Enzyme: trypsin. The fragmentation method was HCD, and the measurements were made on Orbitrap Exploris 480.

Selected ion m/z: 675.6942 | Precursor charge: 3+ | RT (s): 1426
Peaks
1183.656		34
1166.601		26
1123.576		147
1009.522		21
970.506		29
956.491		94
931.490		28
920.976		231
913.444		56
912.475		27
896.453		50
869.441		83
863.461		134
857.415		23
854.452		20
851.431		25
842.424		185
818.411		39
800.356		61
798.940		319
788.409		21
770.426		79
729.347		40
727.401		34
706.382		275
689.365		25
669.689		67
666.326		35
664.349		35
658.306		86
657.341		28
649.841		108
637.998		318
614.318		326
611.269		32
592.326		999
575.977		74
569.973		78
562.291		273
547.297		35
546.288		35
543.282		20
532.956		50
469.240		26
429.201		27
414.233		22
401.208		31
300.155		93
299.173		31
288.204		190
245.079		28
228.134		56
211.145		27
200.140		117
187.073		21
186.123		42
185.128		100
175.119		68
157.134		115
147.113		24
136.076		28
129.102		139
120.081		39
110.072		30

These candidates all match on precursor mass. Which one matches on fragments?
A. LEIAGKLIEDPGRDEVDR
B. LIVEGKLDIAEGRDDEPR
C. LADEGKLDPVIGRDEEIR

Option C. b and y ion matches: 2 for A, 3 for B and 19 for C.

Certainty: 99%
Fragment annotation: 157.134 a(2) | 175.119 y(1) | 185.128 b(2) | 186.123 internal GK | 187.073 internal AD | 245.079 internal DE | 288.204 y(2) | 300.155 b(3) | 414.233 internal GKLD | 429.201 b(4) | 546.288 y(4) | 575.977 y(15)^3 | 592.326 y(10)^2 | 614.318 b(6) | 637.998 y(17)^3 | 649.841 y(11)^2 | 669.689 prec-H2O^3 | 706.382 y(12)^2 | 727.401 b(7) | 770.426 y(13)^2 | 798.940 y(14)^2 | 842.424 b(8) | 854.452 y(15)-H2O^2 | 857.415 y(7)-NH3 | 863.461 y(15)^2 | 869.441 b(16)^2 | 912.475 y(16)-NH3^2 | 920.976 y(16)^2 | 956.491 y(17)^2 | 970.506 y(8)-NH3 | 1166.601 y(10)-NH3 | 1183.656 y(10)